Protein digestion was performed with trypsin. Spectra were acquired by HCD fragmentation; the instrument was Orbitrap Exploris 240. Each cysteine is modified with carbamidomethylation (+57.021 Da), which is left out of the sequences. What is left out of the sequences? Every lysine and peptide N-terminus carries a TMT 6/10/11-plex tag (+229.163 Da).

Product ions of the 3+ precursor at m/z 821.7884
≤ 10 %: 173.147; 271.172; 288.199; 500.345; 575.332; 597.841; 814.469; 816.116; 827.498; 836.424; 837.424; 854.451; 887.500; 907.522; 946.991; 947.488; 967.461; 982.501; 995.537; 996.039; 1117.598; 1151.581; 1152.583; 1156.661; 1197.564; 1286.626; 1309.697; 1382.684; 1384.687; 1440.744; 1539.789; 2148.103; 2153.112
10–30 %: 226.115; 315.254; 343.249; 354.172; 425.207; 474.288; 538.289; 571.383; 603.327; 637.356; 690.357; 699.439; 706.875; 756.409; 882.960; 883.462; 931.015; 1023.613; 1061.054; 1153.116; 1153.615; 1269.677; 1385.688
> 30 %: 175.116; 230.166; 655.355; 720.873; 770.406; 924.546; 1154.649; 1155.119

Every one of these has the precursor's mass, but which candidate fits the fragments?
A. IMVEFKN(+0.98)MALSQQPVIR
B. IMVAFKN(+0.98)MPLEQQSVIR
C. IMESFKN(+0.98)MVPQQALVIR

Best fit: C
Series b and y, matched ions: 6 for A, 6 for B and 26 for C.

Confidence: 99%
Fragment assignments:
- 924.546: y8
- 655.355: b7++
- 230.166: tag ion
- 770.406: b9++
- 720.873: b8++
- 1154.649: y10
- 175.116: y1
- 343.249: b1
- 354.172: internal-PQQ
- 315.254: a1
- 603.327: b3
- 1269.677: y11
- 425.207: internal-PQQA
- 226.115: internal-PQ
- 1023.613: y9
- 1061.054: y16++
- 474.288: b2
- 883.462: b11++ isotope
- 690.357: b4
- 538.289: internal-PQQAL
- 931.015: y14++
- 571.383: y5
- 882.960: b11++
- 637.356: internal-PQQALV
- 699.439: y6
- 947.488: b12++ isotope
- 575.332: a3
- 1309.697: b7
- 837.424: b5
- 982.501: b13++
- 827.498: y7
- 597.841: b6++
- 288.199: y2
- 996.039: y15++ isotope
- 946.991: b12++
- 907.522: y8-NH3
- 271.172: y2-NH3
- 1440.744: b8
- 500.345: y4
- 995.537: y15++
- 887.500: y13++
- 816.116: parent-NH3+++